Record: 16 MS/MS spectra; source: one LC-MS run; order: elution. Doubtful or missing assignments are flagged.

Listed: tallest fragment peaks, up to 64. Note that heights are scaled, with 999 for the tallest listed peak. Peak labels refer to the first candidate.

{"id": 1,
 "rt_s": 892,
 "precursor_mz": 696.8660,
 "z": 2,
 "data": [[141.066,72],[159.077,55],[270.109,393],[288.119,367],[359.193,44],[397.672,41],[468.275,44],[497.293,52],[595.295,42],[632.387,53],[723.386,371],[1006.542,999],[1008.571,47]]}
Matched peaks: b2-H2O 141.066, b2 159.077, b3-H2O 270.109, b3 288.119, y4 497.293, y6 723.386, y9 1006.542
Best match: GTEVPSVPEHGRK
How sure: high
Could also be: none
Modifications: none | Protein's organism: Homo sapiens | Residues the ladder does not order: G1-T2, P5-V7, P8-E9, H10-K13

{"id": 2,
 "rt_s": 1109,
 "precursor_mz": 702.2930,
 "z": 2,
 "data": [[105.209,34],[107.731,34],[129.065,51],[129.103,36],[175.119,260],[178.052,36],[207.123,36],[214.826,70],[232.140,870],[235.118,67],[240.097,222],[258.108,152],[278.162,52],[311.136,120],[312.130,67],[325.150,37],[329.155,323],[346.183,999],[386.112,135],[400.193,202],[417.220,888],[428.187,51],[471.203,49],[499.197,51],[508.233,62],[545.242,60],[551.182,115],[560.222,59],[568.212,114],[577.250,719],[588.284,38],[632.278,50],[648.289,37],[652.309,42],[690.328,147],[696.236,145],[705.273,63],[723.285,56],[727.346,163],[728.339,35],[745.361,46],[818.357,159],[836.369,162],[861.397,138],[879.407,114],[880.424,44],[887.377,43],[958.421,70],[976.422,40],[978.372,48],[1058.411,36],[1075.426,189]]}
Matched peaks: y1 175.119, internal PH-CO 207.123, y2 232.140, internal PH 235.118, b2-H2O 240.097, b2 258.108, b3-H2O 311.136, y3-NH3 329.155, y3 346.183, y4-NH3 400.193, y4 417.220, internal PHC[+57.0215]I 508.233, b5-H2O 545.242, y5-NH3 551.182, y5 568.212, b6-H2O 705.273, b6 723.285, b7-H2O 818.357, b7 836.369, b9 1058.411
Best match: EQAPHC[+57.0215]IC[+47.9847]ANGR
How sure: high
Could also be: none
Modifications: carbamidomethylation on C6 and trioxidation on C8 | Protein's organism: Homo sapiens | Residues the ladder does not order: E1-Q2, A3-C6

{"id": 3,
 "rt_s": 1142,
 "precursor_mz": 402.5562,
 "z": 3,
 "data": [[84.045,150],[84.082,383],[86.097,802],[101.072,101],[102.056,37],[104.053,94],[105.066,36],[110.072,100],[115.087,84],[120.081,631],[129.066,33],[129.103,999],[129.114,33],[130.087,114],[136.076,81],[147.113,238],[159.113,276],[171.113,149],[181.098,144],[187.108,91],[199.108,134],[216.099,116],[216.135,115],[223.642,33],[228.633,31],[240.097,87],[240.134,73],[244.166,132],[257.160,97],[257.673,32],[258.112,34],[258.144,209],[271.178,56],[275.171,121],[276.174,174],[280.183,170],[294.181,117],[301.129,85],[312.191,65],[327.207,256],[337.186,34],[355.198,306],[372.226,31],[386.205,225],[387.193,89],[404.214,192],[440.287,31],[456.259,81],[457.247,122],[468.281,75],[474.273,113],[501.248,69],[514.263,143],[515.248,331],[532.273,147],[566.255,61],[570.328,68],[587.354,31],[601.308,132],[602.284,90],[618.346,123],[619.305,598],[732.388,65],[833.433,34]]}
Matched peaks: imm(Q-NH3) 84.045, imm(K-NH3) 84.082, imm(L/I) 86.097, imm(Q) 101.072, imm(F) 120.081, y1-H2O 129.103, y1-NH3 130.087, y1 147.113, internal PT-CO 171.113, internal PT-H2O 181.098, internal PT 199.108, internal SQ 216.099, b4-H2O^2 228.633, y2-H2O 257.160, y2-NH3 258.144, y2 275.171, b2 276.174, b5^2 294.181, internal PTL 312.191, y3-H2O 386.205, y3 404.214, internal KPTL 440.287, b4-H2O 456.259, b4-NH3 457.247, b4 474.273, y4-H2O 514.263, y4-NH3 515.248, y4 532.273, b5-NH3 570.328, b5 587.354, y5-NH3 602.284, y5 619.305, y6 732.388, y7 833.433
Best match: FKPTLSQQ[+0.9840]QK
How sure: very high
Could also be: none
Modifications: deamidation on Q8 | Residues the ladder does not order: F1-K2

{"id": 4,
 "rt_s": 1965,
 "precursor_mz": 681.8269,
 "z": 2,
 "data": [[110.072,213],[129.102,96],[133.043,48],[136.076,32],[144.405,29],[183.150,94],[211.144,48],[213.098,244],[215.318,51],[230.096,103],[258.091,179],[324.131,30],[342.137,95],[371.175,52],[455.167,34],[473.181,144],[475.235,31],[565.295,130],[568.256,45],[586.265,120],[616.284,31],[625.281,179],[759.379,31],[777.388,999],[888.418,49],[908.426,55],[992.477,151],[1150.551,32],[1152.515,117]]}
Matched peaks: imm(H) 110.072, imm(C(cam)) 133.043, a2 183.150, b2 211.144, y2 213.098, internal PC[+57.0215]-CO 230.096, internal PC[+57.0215] 258.091, y3-H2O 324.131, y3 342.137, b3 371.175, internal PC[+57.0215]SQ 473.181, internal PPQIE 565.295, b5-H2O 568.256, b5 586.265, y11-H2O^2 616.284, y11^2 625.281, y7-H2O 759.379, y7 777.388, y8-NH3 888.418, b8 908.426, y9 992.477, b10 1150.551, y10 1152.515
Best match: IPC[+57.0215]SQPPQIEHG
How sure: very high
Could also be: none
Modifications: carbamidomethylation on C3 | Protein's organism: Homo sapiens | Residues the ladder does not order: S4-Q5, P6-Q8, H11-G12

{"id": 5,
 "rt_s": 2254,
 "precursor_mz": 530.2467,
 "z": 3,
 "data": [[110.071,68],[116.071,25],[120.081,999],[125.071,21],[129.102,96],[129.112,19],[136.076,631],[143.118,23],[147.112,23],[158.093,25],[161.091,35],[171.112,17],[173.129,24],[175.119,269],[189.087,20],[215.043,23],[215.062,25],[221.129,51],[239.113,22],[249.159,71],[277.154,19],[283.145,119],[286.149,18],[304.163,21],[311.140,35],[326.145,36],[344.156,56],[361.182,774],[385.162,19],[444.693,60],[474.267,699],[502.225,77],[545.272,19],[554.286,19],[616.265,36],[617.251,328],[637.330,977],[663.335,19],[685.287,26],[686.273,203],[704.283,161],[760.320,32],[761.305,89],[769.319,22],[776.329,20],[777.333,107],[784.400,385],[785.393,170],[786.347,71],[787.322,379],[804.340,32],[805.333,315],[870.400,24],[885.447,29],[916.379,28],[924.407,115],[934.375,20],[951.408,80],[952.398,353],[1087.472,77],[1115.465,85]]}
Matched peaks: imm(F) 120.081, a1 129.112, imm(Y) 136.076, internal LG-CO 143.118, y1-NH3 158.093, internal ST-CO 161.091, internal LG 171.112, y1 175.119, internal ST 189.087, internal YL-CO 249.159, internal YL 277.154, internal FY-CO 283.145, b2 286.149, y2 304.163, internal FY 311.140, y3-NH3 344.156, y3 361.182, y4 474.267, b4 502.225, b5 617.251, y5 637.330, b6-H2O 686.273, b6 704.283, a7 777.333, y6 784.400, b7-H2O 787.322, b7 805.333, y7 885.447, a8 924.407, b8 952.398, a9 1087.472, b9 1115.465
Best match: RQ[+0.9840]SEDSTFYLGER
How sure: high
Could also be: none
Modifications: deamidation on Q2 | Protein's organism: Homo sapiens | Residues the ladder does not order: R1-Q2, S3-E4

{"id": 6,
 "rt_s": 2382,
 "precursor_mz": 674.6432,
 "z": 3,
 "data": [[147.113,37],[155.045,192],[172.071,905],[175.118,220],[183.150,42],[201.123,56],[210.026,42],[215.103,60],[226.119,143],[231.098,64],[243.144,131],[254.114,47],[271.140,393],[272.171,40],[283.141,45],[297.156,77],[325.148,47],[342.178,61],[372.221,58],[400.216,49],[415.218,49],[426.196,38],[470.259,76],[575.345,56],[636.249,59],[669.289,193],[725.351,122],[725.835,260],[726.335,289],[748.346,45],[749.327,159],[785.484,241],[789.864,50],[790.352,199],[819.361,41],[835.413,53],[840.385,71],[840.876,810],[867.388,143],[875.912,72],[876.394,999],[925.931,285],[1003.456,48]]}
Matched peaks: b2-NH3 155.045, b2 172.071, y1 175.118, internal IS 201.123, internal TE 231.098, a3 243.144, b3-NH3 254.114, b3 271.140, b4-NH3 325.148, b4 342.178, internal ATEI 415.218, b5-NH3 426.196, y11^2 669.289, y12^2 725.835, y12^2+i 726.335, y6 749.327, y13^2 790.352, y14^2 840.876, y15-H2O^2 867.388, y15^2 876.394, y16^2 925.931
Best match: GNVATEISTERDLGQ[+0.9840]C[+57.0215]DR
How sure: high
Could also be: none
Modifications: deamidation on Q15 and carbamidomethylation on C16 | Protein's organism: Homo sapiens | Residues the ladder does not order: G1-N2, S8-D12, L13-D17

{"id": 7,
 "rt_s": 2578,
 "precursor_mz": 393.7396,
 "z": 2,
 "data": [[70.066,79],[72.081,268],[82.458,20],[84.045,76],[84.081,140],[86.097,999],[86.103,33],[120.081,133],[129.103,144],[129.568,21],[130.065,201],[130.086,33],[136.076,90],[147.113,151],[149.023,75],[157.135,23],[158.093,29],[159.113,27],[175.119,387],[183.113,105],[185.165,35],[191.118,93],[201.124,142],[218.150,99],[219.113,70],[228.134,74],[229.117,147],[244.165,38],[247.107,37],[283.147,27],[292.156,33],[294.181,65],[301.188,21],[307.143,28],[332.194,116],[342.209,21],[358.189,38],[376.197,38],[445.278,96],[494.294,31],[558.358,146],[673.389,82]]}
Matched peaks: imm(K-NH3) 84.081, imm(L/I) 86.097, y1-H2O 129.103, y1-NH3 130.086, y1 147.113, a2 201.124, y2 218.150, internal LN 228.134, b2 229.117, y3 332.194, b3 342.209, y4 445.278, y5 558.358, y6 673.389
Best match: LN[+0.9840]ILNAK
How sure: very high
Could also be: none
Modifications: deamidation on N2 | Protein's organism: Homo sapiens | Residues the ladder does not order: none

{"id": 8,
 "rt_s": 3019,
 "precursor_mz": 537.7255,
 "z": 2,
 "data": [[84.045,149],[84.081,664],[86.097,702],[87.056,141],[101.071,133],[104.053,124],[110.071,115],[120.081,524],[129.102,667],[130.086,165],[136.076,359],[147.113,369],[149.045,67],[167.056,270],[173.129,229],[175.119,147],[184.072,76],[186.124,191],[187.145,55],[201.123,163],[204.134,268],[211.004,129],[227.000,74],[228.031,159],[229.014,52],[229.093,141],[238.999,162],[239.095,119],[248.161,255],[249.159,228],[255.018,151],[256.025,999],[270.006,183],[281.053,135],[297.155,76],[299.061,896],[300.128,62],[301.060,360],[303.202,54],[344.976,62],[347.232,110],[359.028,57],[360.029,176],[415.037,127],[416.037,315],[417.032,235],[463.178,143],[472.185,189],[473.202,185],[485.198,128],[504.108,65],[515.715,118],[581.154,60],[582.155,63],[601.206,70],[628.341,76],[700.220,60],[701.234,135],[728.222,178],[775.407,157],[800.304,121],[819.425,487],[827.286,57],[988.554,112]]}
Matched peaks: imm(K-NH3) 84.081, imm(L/I) 86.097, a1 87.056, imm(F) 120.081, y1-H2O 129.102, y1-NH3 130.086, y1 147.113, b2 229.093, y2 248.161, b3 300.128, y3 347.232, y8-NH3^2 472.185, b5 581.154, b6 728.222, b7 827.286
Best match: NNALDFVTK with an iron(III) ion in place of three protons (+52.911 Da); the site is not settled
How sure: moderate
Could also be: none

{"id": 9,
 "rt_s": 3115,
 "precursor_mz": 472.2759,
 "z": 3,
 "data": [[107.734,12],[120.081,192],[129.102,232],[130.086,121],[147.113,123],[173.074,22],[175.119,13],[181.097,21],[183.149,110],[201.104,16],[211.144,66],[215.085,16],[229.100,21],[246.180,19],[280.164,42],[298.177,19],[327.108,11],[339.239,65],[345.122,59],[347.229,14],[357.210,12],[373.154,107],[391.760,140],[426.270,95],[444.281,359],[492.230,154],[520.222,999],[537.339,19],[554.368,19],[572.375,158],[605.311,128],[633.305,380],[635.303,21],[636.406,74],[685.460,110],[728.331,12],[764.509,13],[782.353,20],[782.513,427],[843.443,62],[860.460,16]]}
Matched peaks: imm(F) 120.081, y1-H2O 129.102, y1-NH3 130.086, y1 147.113, internal IP-CO 183.149, internal IP 211.144, b2-H2O 229.100, y2 246.180, internal PTV-H2O 280.164, internal PTV 298.177, internal PLK 339.239, y3 347.229, b4 373.154, y7^2 391.760, y4-H2O 426.270, y4 444.281, a5 492.230, b5 520.222, internal PLKPT 537.339, y5-H2O 554.368, y5 572.375, a6 605.311, b6 633.305, internal PLKPTV 636.406, y6 685.460, y7-H2O 764.509, y7 782.513, b8 843.443
Best match: M[+15.9949]VS[-18.0106]GFIPLKPTVK
How sure: moderate
Could also be: none

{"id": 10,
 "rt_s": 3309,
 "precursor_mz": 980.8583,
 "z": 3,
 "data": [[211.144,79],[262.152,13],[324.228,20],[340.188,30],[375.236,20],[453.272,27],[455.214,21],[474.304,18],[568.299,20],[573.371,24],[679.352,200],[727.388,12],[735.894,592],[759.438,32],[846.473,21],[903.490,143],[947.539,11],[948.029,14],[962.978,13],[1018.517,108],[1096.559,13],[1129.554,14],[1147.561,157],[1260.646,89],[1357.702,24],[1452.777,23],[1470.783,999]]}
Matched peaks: nothing assigned
Best match: unassigned

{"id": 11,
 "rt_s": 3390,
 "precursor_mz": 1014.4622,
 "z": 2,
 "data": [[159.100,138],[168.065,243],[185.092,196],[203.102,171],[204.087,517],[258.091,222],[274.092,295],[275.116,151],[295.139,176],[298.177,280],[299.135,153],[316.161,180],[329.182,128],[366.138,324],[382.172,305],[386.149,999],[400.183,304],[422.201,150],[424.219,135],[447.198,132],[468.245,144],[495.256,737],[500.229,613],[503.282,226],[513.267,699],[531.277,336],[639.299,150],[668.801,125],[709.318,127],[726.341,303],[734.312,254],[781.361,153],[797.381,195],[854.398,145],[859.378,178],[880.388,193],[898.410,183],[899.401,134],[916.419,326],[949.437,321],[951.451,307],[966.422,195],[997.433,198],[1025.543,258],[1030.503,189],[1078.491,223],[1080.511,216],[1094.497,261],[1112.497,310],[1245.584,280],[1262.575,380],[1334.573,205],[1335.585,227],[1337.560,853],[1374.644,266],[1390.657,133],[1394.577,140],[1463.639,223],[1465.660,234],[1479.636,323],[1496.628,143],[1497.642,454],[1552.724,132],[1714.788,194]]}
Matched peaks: b2-H2O 185.092, b2 203.102, b3-H2O 298.177, internal LSGA 329.182, internal PC[+57.0215]Q 386.149, y3-NH3 422.201, a6 503.282, b6-H2O 513.267, b6 531.277, y6-NH3 709.318, y6 726.341, y7 797.381, b9-H2O 898.410, b9 916.419, y8-H2O 997.433, y9-H2O 1094.497, y9 1112.497, y12-H2O 1479.636, y12 1497.642
Best match: TTLSGAPC[+57.0215]QPW[+31.9898]ASEATYR
How sure: low
Could also be: none

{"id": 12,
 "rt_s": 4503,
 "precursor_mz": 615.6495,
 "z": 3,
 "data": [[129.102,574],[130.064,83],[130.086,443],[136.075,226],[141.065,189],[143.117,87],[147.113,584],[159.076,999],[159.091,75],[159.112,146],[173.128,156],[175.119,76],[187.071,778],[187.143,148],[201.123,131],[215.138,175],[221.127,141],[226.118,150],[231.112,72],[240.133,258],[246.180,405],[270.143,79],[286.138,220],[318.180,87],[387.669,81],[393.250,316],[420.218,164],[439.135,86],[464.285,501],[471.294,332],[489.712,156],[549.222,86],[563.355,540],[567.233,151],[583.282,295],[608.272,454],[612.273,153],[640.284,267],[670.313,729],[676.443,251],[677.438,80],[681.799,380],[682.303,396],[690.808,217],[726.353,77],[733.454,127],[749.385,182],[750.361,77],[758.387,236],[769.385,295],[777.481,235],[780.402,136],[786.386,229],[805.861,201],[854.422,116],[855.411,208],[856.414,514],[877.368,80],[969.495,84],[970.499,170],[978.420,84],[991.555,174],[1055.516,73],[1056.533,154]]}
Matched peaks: y1-H2O 129.102, y1-NH3 130.086, y1 147.113, a2 159.076, b2 187.071, y2 246.180, b3 286.138, internal VAF 318.180, b7-H2O^2 387.669, y3 393.250, b4 439.135, y4 464.285, b5-H2O 549.222, y5 563.355, b5 567.233, y6 676.443, y7 777.481, y13^2 780.402
Best match: DAVEKPQEFTIVAFVK + an aluminium ion in place of three protons (+23.958 Da) (site open)
How sure: high
Could also be: none
Protein's organism: Homo sapiens

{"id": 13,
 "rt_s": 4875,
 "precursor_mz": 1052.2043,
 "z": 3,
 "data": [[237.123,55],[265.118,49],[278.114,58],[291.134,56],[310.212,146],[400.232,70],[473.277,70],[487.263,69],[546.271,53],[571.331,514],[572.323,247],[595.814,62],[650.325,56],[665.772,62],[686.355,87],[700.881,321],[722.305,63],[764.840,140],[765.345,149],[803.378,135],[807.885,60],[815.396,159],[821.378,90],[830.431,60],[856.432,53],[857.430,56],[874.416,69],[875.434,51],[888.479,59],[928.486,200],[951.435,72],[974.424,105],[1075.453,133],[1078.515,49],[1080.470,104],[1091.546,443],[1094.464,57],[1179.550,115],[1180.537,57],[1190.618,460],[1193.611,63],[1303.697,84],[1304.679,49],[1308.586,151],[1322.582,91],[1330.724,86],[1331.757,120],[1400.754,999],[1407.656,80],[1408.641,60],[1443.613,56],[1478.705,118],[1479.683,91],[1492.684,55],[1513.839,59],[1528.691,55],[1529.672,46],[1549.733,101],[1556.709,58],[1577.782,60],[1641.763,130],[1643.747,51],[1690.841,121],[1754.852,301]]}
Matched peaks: internal PLV 310.212, internal PLVY 473.277, y9^2 546.271, y5 571.331, y10^2 595.814, y6 686.355, y12^2 700.881, b13^2 764.840, b13^2+i 765.345, y7 815.396, b14^2 821.378, y8 928.486, b9 1075.453, y9 1091.546, y10 1190.618, y11 1303.697, y12 1400.754, y13 1513.839, b13 1528.691, b14 1641.763, b15-CH4SO 1690.841, b15 1754.852
Best match: VVSM[+15.9949]DENFHPLNELIPLVYIQ[+0.9840]DPKGNR
How sure: high
Could also be: none
Modifications: oxidation on M4 and deamidation on Q21 | Protein's organism: Homo sapiens | Residues the ladder does not order: V1-H9, P10-E13, P23-R27

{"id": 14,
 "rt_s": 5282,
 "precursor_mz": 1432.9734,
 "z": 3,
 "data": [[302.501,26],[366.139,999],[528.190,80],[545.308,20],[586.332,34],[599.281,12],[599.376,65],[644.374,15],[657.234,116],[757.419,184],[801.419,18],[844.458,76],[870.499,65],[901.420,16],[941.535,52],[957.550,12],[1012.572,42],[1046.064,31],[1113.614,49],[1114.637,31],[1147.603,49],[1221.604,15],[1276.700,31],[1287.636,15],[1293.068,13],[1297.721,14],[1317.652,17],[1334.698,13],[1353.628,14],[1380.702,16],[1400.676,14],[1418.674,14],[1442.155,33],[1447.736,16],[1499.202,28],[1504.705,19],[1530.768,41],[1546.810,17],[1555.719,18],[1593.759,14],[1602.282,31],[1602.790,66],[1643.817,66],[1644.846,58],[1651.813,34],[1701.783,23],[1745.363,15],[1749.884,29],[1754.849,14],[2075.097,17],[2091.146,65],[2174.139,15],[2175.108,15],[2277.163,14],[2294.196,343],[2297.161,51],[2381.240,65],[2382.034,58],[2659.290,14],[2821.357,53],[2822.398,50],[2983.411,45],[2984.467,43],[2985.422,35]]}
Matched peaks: y7 844.458, y8 957.550, y11 1287.636, y21^2 1293.068, y25^2 1499.202, y13 1530.768, y26^2 1555.719, y28^2 1701.783
Best match: AVYTC[+57.0215]NEGYQ[+0.9840]LLGEIN[+0.9840]YREC[+57.0215]DTDGWTNDIPIC[+57.0215]EVVK
How sure: low
Could also be: AVYTC[+57.0215]NEGYQLLGEIN[+0.9840]YREC[+57.0215]DTDGWTNDIPIC[+57.0215]EVVK selected as M+1 - very low

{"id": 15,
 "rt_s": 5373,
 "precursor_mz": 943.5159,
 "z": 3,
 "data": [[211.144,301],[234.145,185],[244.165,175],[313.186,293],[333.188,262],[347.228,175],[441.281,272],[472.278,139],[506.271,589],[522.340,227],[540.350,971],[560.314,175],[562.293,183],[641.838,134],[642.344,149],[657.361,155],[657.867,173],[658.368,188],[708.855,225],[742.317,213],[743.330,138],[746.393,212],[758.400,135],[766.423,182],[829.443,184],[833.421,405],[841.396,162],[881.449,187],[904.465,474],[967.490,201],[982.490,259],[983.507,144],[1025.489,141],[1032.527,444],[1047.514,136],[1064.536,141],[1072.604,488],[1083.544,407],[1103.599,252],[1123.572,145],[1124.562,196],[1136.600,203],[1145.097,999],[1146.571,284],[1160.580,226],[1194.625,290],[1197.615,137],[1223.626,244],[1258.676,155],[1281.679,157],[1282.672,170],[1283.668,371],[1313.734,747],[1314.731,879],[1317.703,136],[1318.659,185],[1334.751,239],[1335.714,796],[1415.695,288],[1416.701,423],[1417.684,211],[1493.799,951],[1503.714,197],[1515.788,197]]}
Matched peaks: nothing assigned
Best match: none found

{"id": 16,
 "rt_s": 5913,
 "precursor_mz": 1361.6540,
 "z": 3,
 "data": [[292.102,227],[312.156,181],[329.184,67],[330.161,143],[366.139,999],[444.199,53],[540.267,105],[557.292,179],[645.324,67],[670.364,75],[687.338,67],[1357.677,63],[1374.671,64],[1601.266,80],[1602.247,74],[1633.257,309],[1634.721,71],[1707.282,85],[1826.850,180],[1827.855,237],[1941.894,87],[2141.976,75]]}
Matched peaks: b3-H2O 312.156, internal TIN 329.184, b3 330.161, b5-NH3 540.267, b5 557.292, internal PATLFD 645.324, b6 670.364, y11 1357.677, y28-CH4SO^2 1601.266, y28^2 1633.257, y15 1826.850, y15+i 1827.855, y16 1941.894
Best match: IDTINLFPATLFDAYM[+15.9949]VAQN[+0.9840]PGEWMLSC[+57.0215]QNLNHLK selected as M+1
How sure: low
Could also be: none

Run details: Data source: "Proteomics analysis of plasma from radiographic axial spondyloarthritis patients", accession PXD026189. Organism of origin: Homo sapiens. Recorded for this sample: material: depleted plasma; treatment: adalimumab; clinical group: axial spondyloarthritis, responder. The proteins were cleaved with trypsin. The instrument was Q Exactive HF.